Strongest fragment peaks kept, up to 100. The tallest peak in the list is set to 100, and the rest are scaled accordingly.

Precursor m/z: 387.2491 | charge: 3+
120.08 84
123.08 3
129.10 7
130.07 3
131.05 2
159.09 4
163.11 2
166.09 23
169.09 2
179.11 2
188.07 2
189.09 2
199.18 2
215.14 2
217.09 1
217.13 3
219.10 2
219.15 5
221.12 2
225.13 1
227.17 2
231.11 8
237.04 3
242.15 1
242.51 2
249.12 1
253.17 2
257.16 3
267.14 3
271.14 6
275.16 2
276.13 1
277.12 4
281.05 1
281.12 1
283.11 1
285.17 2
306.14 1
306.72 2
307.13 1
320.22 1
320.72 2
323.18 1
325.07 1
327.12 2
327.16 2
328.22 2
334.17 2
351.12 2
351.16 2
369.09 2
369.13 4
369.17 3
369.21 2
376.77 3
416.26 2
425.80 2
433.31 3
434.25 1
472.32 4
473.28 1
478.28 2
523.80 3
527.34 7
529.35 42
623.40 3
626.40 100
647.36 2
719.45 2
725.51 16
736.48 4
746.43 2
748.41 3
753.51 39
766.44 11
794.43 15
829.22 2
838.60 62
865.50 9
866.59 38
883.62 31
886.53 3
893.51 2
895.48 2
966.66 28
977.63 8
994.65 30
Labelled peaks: 120.08 is immonium F; 166.09 is y1; 253.17 is b2-NH3; 276.13 is y2-H2O; 277.12 is y2-NH3; 320.72 is b5++; 527.34 is b4; 623.40 is b5-NH3; 725.51 is a6; 736.48 is b6-NH3; 753.51 is b6; 838.60 is a7; 866.59 is b7; 966.66 is a8; 977.63 is b8-NH3; 994.65 is b8
Peptide call: IRTRLLLQF
Conf.: secure
Chemical formula: C54H94N16O12 | Precursor mass error: +1.5 ppm | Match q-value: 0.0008 | Measured neutral mass: 1158.725 Da | Order taken from the database: I1-R4

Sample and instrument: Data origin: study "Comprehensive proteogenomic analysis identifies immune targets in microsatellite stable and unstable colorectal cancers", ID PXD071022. The sample was sourced from Homo sapiens. Recorded for this sample: material: primary tumor tissue (colon); clinical group: colorectal adenocarcinoma; extract: HLA class I peptides (W6/32 immunoprecipitation). Peptides analyzed as is, no protease digest. Data were collected on Orbitrap Ascend.